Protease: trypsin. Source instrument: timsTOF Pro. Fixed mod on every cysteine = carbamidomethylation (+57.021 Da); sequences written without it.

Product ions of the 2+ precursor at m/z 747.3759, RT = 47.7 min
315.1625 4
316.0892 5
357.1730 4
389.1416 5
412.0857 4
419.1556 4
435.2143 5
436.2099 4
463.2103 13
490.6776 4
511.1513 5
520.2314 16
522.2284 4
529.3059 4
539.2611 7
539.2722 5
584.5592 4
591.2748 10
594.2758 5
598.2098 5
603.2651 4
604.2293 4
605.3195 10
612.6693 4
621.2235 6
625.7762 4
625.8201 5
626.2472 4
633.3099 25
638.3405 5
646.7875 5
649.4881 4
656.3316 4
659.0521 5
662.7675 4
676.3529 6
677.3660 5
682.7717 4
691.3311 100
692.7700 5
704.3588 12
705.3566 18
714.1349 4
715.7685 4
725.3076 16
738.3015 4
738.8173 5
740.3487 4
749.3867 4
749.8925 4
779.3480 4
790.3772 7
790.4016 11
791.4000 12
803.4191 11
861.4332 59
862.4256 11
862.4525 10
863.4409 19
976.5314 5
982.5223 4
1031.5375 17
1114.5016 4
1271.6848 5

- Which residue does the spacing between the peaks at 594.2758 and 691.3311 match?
  Spacing 97.0553 -> proline (P), residue mass 97.0528.

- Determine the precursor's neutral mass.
  From (m/z − 1.00728) × 2 we get 1492.737 Da.

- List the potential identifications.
  * IDFSGIAVPGTSSSR: confident, 99%

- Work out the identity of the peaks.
  y4	436.2099
y6	594.2758
y7	691.3311
y8	790.4016
y9	861.4332
y11	1031.5375
b4	463.2103
b5	520.2314
b6	633.3099
b7	704.3588
b8	803.4191
a6	605.3195

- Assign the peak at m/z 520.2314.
  The signal at m/z 520.2314 is annotated b5: the first 5 residues (IDFSG), charge 1+.

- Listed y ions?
  y4, y6, y7, y8, y9 and y11.

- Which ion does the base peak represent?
  The ion y7 accounts for m/z 691.3311: the last 7 residues (PGTSSSR), charge 1+.